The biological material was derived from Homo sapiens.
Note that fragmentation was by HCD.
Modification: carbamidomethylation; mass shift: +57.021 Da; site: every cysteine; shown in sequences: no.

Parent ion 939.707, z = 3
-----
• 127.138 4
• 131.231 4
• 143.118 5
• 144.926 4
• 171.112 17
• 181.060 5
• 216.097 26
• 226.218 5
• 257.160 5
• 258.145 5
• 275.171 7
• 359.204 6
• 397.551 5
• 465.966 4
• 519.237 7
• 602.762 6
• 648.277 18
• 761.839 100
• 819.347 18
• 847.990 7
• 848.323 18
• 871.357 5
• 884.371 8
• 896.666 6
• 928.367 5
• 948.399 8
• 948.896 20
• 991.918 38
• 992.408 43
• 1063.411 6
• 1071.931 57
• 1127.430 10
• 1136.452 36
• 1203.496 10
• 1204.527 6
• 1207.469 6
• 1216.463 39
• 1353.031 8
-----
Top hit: LGSQCECSEEDYRPSQQDECSPR
How sure: confident
Modified residues: only the fixed ones
Explained intensity: 70%
Backbone bonds with an ion: 13 of 22
Protein's organism: Homo sapiens
What each peak is: 359.204 -> y3 +SPR; 519.237 -> y4 +C; 648.277 -> y5 +E; 1203.496 -> y10; 761.839 -> y12++ +YR; 819.347 -> y13++ +D; 948.399 -> y15++ +EE; 991.918 -> y16++ +S; 1071.931 -> y17++ +C; 1136.452 -> y18++ +E; 1216.463 -> y19++ +C; 171.112 -> b2 +LG; 258.145 -> b3 +S; 1063.411 -> y17-NH3++; 1127.430 -> y18-H2O++; 1207.469 -> y19-H2O++; 143.118 -> a2; 216.097 -> int(SQ)